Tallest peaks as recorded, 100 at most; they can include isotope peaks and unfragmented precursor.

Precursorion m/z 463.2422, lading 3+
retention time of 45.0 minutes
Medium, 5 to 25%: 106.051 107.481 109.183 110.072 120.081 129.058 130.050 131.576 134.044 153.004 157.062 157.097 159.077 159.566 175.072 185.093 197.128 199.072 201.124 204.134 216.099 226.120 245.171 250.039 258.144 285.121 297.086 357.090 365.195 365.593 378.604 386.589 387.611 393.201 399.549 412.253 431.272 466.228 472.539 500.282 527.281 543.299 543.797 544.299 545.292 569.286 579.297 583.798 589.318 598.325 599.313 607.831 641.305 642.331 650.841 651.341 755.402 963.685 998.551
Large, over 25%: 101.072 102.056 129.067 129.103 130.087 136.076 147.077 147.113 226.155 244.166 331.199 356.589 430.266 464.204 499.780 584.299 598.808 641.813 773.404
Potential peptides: {"SSQSPKDIDVSPK": 0.99}
Mods: none; Molecular formula: C58H98N16O23; Mass error: +4.1 ppm; Cleavages seen: 10 of 12
Peak annotations: 129.103 [y1-H2O] | 244.166 [y2] | 147.077 [a2] | 147.113 [y1] | 226.155 [y2-H2O] | 598.808 [y11-NH3^2] | 773.404 [y7] | 430.266 [y4] | 130.087 [y1-NH3] | 101.072 [imm(Q)] | 499.780 [y9^2] | 331.199 [y3] | 175.072 [b2] | 650.841 [y12^2] | 998.551 [y9] | 545.292 [y5] | 216.099 [internal SQ] | 598.325 [y11-H2O^2] | 543.299 [y10^2] | 651.341 [y12^2 isotope] | 412.253 [y4-H2O] | 500.282 [y9^2 isotope] | 642.331 [y12-NH3^2] | 245.171 [y2 isotope] | 599.313 [y11-NH3^2 isotope] | 431.272 [y4 isotope] | 185.093 [internal SP] | 527.281 [y5-H2O] | 285.121 [b3-H2O] | 157.097 [y3-H2O^2] | 157.062 [b2-H2O]

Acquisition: Sample species: Homo sapiens. Conditions of this sample: method: Q Exactive, LC-MS/MS. Protease for the digest: trypsin. Fragment ions were generated by HCD.